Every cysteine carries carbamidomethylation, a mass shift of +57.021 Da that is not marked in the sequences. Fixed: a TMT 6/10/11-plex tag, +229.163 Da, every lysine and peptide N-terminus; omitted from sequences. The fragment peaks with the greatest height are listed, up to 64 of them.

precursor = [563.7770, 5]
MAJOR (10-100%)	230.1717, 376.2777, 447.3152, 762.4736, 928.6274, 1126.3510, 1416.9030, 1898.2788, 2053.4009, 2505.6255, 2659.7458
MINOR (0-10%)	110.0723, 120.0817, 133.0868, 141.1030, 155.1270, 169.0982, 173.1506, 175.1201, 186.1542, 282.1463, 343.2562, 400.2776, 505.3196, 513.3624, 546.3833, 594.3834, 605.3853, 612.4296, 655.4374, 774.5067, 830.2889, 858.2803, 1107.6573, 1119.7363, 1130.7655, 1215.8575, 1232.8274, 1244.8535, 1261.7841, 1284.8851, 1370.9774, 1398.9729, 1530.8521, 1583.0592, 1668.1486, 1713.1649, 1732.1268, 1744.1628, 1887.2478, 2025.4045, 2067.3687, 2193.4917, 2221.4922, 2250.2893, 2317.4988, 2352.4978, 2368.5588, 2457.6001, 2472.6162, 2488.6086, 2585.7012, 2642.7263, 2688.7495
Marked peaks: 120.0817 -> F immonium | 230.1717 -> whole tag | 343.2562 -> b1 | 376.2777 -> y1 | 447.3152 -> y2 | 594.3834 -> y3 | 655.4374 -> int(KIPS) | 762.4736 -> y5 | 928.6274 -> b4 | 1119.7363 -> y6 | 1232.8274 -> y7 | 1370.9774 -> a6 | 1398.9729 -> b6 | 1416.9030 -> y9 | 1583.0592 -> b8 | 1887.2478 -> y11 | 2025.4045 -> a10 | 2053.4009 -> b10 | 2193.4917 -> a12 | 2221.4922 -> b12 | 2368.5588 -> b13 | 2472.6162 -> y14
Candidate sequences:
- IKLDKIPSLKPAFAK (very strong)
Chemical formula: C120[13C]20H237N24[15N]5O29
Theoretical neutral mass: 2813.8485 Da
Error: +0.1 ppm
Share of listed intensity explained: 35%
Bonds covered: 9 of 14
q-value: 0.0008
Neutral mass: 2813.849 Da
Residues the ladder does not order: K2-D4, K5-I6, P7-S8, P11-A12

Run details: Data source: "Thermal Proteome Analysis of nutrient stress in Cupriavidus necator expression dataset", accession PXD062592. Organism of origin: Cupriavidus necator H16. Recorded for this sample: strain: H16; material: cells. The proteins were cleaved with trypsin. Spectra were acquired on Q Exactive. Processing: isotope clusters collapsed and converted to charge 1; other peaks left as measured.